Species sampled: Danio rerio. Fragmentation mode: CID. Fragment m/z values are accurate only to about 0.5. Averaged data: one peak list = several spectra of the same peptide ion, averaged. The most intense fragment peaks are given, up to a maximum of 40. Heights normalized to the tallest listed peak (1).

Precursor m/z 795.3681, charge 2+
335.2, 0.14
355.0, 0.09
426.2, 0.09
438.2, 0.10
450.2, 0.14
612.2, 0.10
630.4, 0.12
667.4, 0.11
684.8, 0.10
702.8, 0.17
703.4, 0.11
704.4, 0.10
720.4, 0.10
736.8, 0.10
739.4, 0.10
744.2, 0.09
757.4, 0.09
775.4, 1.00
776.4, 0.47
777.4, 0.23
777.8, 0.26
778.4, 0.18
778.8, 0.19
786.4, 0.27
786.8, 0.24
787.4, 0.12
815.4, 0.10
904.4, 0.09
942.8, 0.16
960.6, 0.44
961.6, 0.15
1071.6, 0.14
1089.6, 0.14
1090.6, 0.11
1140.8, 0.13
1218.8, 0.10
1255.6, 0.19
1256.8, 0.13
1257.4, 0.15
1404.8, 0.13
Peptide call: GQADEEGKPVEDSTK - 99%
Modifications: none
Formula: C64H104N18O29
Monoisotopic mass: 1588.7217 Da
Share of listed intensity explained: 57%
Bond coverage: 7 of 14
Order not shown by the fragments: G1-Q2, D4-E5, G7-K8, P9-E11, S13-K15
Peaks accounted for: 775.4 = y7, 776.4 = y7 isotope, 960.6 = y9, 786.4 = parent-H2O(2+), 1255.6 = b12, 702.8 = y13(2+), 961.6 = y9 isotope, 1071.6 = y10-H2O, 1089.6 = y10, 335.2 = y3, 450.2 = y4, 1404.8 = y13, 630.4 = b6, 667.4 = y12(2+), 1090.6 = y10 isotope, 612.2 = b6-H2O, 815.4 = b8, 757.4 = y7-H2O